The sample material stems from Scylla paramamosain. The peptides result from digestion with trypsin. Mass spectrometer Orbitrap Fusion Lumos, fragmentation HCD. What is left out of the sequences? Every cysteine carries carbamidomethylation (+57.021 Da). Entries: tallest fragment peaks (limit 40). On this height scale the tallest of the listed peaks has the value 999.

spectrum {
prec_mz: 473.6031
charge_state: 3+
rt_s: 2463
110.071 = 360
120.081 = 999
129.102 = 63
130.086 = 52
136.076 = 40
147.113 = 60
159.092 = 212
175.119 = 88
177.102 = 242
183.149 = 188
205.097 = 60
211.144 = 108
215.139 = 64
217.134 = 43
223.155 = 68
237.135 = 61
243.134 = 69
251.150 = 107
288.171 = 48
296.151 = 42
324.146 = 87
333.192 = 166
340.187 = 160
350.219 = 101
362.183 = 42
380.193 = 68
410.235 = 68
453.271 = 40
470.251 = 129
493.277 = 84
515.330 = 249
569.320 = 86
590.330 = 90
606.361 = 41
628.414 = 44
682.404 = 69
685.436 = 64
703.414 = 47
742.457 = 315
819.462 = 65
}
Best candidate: FPLEIHIVHWK - 99%
PTMs: none; Chemical formula: C71H103N17O14; Calculated monoisotopic mass: 1417.7870 Da; Explained intensity: 76%; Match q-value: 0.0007; Taxon: Scylla paramamosain; Precursor neutral mass: 1417.787 Da; Order taken from the database: F1-I5
Peaks accounted for: 110.071: immonium H, 120.081: immonium F, 129.102: y1-18, 130.086: y1-17, 147.113: y1, 159.092: immonium W, 183.149: int(PL-28), 211.144: int(PL), 215.139: int(LE-28), 217.134: a2, 223.155: int(IH-28), 237.135: int(VH), 243.134: int(LE), 251.150: int(IH), 296.151: int(HW-28), 324.146: int(HW), 333.192: y2, 340.187: int(PLE), 350.219: int(HIV), 362.183: int(EIH-18), 380.193: int(EIH), 410.235: y6^2, 453.271: int(PLEI), 470.251: y3, 493.277: int(LEIH), 569.320: y4, 590.330: int(PLEIH), 682.404: y5, 703.414: int(PLEIHI), 819.462: y6
Likely also present: GFGGIGGILR, charge 2, m/z 473.78; its peaks: 175.119: y1, 205.097: b2, 515.330: y5, 628.414: y6, 685.436: y7, 742.457: y8